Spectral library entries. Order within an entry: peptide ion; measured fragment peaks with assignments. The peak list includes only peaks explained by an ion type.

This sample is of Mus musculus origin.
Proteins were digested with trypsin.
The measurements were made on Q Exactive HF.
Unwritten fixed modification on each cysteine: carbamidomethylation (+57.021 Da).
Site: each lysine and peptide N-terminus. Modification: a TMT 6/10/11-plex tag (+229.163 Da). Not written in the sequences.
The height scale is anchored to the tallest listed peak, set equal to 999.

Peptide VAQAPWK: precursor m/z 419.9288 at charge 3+
(159.092, 119) imm(W)
(200.103, 11) int. AQ
(230.170, 889) tag ion
(256.144, 86) int. PW-28
(273.168, 40) y2-17^2+
(284.139, 41) int. PW
(301.243, 233) a1
(329.238, 579) b1
(330.207, 66) y3^2+
(359.249, 29) y1-17
(372.280, 114) a2
(376.275, 999) y1
(400.275, 871) b2
(500.339, 258) a3
(528.334, 876) b3
(545.328, 13) y2-17
(562.355, 771) y2
(571.376, 90) a4
(582.344, 14) b4-17
(599.371, 181) b4
(659.408, 221) y3
(730.443, 10) y4
Probability: 0.99

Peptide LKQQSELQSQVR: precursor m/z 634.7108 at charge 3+
(158.093, 112) y1-17
(175.119, 380) y1
(198.088, 28) int. QS-18
(199.071, 33) int. SE-18
(216.098, 88) int. QS
(217.082, 27) int. SE
(230.170, 999) tag ion
(242.150, 36) int. LQ
(257.161, 56) y2-17
(274.187, 51) y2
(315.259, 86) a1
(343.254, 149) b1
(350.759, 77) b2^2+
(414.789, 109) b3^2+
(472.251, 17) y4-17
(478.818, 151) b4^2+
(489.278, 57) y4
(513.330, 26) b5-18^2+
(522.335, 107) b5^2+
(577.849, 18) b6-18^2+
(586.856, 527) b6^2+
(617.336, 77) y5
(629.036, 36) precursor-17^3+
(643.397, 187) b7^2+
(707.427, 94) b8^2+
(730.421, 197) y6
(741.936, 37) b9-18^2+
(780.437, 84) y11^2+
(859.462, 43) y7
(946.494, 137) y8
(1056.541, 17) y9-18
(1057.529, 39) y9-17
(1074.552, 79) y9
(1185.587, 35) y10-17
(1202.613, 90) y10
Probability: 0.99

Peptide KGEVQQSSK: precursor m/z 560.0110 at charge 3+
(230.170, 999) tag ion
(376.276, 184) y1
(387.250, 428) b3^2+
(436.783, 75) b4^2+
(445.298, 36) y2-18
(463.308, 126) y2
(500.813, 147) b5^2+
(546.301, 50) y8^2+
(550.340, 279) y3
(554.334, 42) precursor-17^3+
(564.843, 67) b6^2+
(678.400, 86) y4
(745.497, 59) a3
(773.493, 126) b3
(789.433, 52) y5-17
(806.458, 43) y5
(844.567, 53) a4
(872.561, 64) b4
(1000.621, 48) b5
(1091.591, 48) y8
Probability: 0.99